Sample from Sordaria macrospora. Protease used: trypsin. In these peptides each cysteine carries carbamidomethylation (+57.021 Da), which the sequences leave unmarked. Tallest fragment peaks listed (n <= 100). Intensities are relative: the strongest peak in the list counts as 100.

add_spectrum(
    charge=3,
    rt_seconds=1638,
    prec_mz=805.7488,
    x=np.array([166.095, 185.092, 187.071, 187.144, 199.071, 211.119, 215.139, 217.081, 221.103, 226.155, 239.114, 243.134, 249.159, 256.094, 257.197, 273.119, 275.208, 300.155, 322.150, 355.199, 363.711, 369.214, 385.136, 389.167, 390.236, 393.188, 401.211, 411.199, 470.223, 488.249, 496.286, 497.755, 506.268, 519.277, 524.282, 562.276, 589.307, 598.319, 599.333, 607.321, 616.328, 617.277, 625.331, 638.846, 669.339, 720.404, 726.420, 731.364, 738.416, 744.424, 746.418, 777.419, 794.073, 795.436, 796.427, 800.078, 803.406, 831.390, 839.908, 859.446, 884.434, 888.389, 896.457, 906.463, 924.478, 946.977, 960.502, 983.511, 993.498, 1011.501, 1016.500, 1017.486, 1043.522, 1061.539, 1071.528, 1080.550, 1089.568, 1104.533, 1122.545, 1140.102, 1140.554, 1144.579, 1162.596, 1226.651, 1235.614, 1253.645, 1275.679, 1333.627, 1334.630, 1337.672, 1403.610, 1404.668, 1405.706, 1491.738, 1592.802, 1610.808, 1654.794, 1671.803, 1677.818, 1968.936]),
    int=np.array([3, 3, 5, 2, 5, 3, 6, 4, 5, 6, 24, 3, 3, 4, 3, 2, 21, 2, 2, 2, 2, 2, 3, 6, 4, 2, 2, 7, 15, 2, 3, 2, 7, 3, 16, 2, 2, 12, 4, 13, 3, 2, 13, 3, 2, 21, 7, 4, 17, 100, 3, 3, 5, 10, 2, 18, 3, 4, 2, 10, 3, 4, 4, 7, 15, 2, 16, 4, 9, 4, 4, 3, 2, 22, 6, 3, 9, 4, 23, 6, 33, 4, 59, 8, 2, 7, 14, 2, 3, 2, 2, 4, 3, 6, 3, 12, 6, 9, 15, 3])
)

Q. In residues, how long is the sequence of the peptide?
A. 22 amino acid residues.

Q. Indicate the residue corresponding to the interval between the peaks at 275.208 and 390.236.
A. The peaks are 115.028 apart, matching aspartate (D) with residue mass 115.027.

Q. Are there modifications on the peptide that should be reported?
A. No, there is none to report.

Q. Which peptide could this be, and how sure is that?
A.
* HTTAITIGESEITTTDPKEDKK	99%

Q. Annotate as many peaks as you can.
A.
744.424  y6+
1162.596  y10+
1140.554  b11+
239.114  b2+
1122.545  b11-H2O+
1061.539  y9+
720.404  b7-H2O+
275.208  y2+
800.078  parent-NH3+++
738.416  b7+
960.502  y8+
524.282  b5+
1677.818  y15+
924.478  b9+
470.223  internal DPKE
1275.679  y11+
607.321  b6-H2O+
625.331  b6+
598.319  internal PKEDK
859.446  y7+
795.436  b8+
1671.803  b16+
993.498  b10-H2O+
1253.645  b12+
906.463  b9-H2O+
411.199  b4+
726.420  y6-H2O+
215.139  internal IT
226.155  internal PK
221.103  b2-H2O+
199.071  internal ES-H2O
187.071  internal GE
1144.579  y10-H2O+
983.511  a10+
217.081  internal ES
1011.501  b10+
390.236  y3+
519.277  y4+
257.197  y2-H2O+
243.134  internal EI
777.419  b8-H2O+
211.119  a2+
1080.550  y20-NH3++
496.286  a5+
393.188  b4-H2O+
300.155  internal IGE
355.199  internal PKE
363.711  y6-H2O++
187.144  internal IT-CO
322.150  b3-H2O+